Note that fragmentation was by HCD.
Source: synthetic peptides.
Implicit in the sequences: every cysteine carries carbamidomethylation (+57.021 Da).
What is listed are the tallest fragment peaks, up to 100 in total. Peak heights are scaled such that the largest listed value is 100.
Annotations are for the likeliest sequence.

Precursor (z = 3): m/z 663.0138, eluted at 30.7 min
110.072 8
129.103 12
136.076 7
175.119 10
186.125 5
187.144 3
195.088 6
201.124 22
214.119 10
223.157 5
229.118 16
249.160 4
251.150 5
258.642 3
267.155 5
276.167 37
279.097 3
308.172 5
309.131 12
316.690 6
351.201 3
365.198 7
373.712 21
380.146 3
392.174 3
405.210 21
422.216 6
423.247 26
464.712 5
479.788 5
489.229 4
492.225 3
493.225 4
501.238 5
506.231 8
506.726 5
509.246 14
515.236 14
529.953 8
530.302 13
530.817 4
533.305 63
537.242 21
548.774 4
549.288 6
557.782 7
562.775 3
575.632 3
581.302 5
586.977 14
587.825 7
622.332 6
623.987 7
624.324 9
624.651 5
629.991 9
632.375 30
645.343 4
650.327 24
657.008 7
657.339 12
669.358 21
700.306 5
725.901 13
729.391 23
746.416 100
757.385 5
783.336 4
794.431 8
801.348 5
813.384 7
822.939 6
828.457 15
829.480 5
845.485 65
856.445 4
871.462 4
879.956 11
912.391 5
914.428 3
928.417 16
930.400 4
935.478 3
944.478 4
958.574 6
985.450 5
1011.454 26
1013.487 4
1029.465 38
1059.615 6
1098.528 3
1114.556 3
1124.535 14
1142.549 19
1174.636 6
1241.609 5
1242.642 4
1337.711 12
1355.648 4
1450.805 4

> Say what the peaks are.
175.119: y1 +R, 276.167: y2 +T, 405.210: y3 +E, 533.305: y4 +K, 267.155: y4^2, 632.375: y5 +V, 316.690: y5^2, 746.416: y6 +N, 373.712: y6^2, 845.485: y7 +V, 423.247: y7^2, 958.574: y8 +I, 479.788: y8^2, 1059.615: y9 +T, 1174.636: y10 +D, 587.825: y10^2, 1337.711: y11 +Y, 669.358: y11^2, 1450.805: y12 +I, 725.901: y12^2, 794.431: y13^2 +H, 822.939: y14^2 +G, 879.956: y15^2 +N, 586.977: y15^3, 944.478: y16^2 +E, 629.991: y16^3, 229.118: b2 +VE, 537.242: b5 +NGH, 650.327: b6 +I, 813.384: b7 +Y, 928.417: b8 +D, 464.712: b8^2, 1029.465: b9 +T, 515.236: b9^2, 1142.549: b10 +I, 1241.609: b11 +V, 1355.648: b12 +N, 856.445: b15^2 +VKE, 258.642: y4-NH3^2, 729.391: y6-NH3, 365.198: y6-NH3^2, 828.457: y7-NH3, 935.478: y16-H2O^2, 1011.454: b9-H2O, 506.231: b9-H2O^2, 506.726: b9-NH3^2, 1124.535: b10-H2O, 562.775: b10-H2O^2, 201.124: a2, 509.246: a5, 622.332: a6, 1114.556: a10, 657.008: precursor-H2O^3, 657.339: precursor-NH3^3, 186.125: int. VN-CO, 195.088: int. GH, 214.119: int. VN, 223.157: int. HI-CO, 251.150: int. HI, 279.097: int. YD, 308.172: int. GHI, 309.131: int. NGH, 380.146: int. YDT, 422.216: int. NGHI, 110.072: imm(H), 136.076: imm(Y)

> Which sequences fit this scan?
VENGHIYDTIVNVKETR
Conf.: secure, 99%